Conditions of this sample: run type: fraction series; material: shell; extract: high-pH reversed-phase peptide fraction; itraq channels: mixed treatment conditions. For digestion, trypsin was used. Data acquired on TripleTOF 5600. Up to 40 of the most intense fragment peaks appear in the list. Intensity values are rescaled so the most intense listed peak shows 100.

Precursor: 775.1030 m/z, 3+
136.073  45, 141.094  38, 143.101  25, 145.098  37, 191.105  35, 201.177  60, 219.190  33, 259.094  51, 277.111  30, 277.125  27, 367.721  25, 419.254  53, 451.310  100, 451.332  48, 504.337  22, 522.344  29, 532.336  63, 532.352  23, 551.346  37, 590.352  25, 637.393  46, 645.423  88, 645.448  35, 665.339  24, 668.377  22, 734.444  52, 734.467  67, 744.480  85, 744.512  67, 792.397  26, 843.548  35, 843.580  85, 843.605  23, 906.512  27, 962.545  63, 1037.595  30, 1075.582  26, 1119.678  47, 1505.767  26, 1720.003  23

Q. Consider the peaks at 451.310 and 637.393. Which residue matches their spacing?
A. The step is 186.083; tryptophan (W) has residue mass 186.079 and matches it.

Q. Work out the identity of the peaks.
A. 451.31: y1, 645.42: b3, 744.48: b4, 962.55: y6, 532.34: b2, 419.25: b1, 734.44: y3, 1119.68: b7, 637.39: y2, 843.55: b5, 367.72: y3^2, 504.34: a2

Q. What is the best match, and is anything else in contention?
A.
1) [iTRAQ8plex]-NLIVVFEELGGNPWK[iTRAQ8plex] (confidence 99%)

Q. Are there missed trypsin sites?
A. Zero.

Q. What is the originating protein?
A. Beta-galactosidase (Ahy_A08g037573, A0A445BRB8), residues 716 to 730 (other genes whose proteins hold it: 3).

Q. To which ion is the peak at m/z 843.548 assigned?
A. You are looking at b5 at m/z 843.548, which corresponds to the first 5 residues (NLIVV), charge 1+.

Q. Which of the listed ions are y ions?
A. y1, y2, y3 and y6.